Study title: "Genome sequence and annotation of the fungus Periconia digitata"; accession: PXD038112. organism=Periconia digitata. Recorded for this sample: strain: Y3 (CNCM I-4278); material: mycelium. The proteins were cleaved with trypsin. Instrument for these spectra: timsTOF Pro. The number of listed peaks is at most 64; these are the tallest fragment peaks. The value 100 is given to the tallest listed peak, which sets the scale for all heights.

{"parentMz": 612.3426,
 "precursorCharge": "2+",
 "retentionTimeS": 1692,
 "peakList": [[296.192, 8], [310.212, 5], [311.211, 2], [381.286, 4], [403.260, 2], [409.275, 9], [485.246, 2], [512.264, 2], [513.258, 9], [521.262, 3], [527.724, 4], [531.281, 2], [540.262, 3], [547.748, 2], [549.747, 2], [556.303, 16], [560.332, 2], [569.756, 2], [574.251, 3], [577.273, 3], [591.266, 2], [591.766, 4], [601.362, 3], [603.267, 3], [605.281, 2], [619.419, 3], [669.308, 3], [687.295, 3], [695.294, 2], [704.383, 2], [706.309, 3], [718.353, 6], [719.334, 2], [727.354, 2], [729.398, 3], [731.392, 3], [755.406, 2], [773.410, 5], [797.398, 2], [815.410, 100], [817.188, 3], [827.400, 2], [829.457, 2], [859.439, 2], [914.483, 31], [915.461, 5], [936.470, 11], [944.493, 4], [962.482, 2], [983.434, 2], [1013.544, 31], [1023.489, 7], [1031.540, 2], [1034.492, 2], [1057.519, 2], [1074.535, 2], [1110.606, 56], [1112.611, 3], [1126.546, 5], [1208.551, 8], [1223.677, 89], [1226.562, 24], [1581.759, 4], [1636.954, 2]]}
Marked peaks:
310.212: b3
381.286: a4
409.275: b4
540.262: internal-PIEEA
605.281: y5
619.419: b6
669.308: internal-PIEEAE
718.353: y6
797.398: y7-H2O
815.410: y7
914.483: y8
1013.544: y9
1110.606: y10
Top candidate: LPVVPIEEAEK
Estimated probability: 99%
Alternative assignments: none
Molecular formula: C56H94N12O18; Precursor mass error: -8.4 ppm; Cleavages seen: 6 of 10; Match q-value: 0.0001; Observed mass: 1222.671 Da; Residues the ladder does not order: E7-K11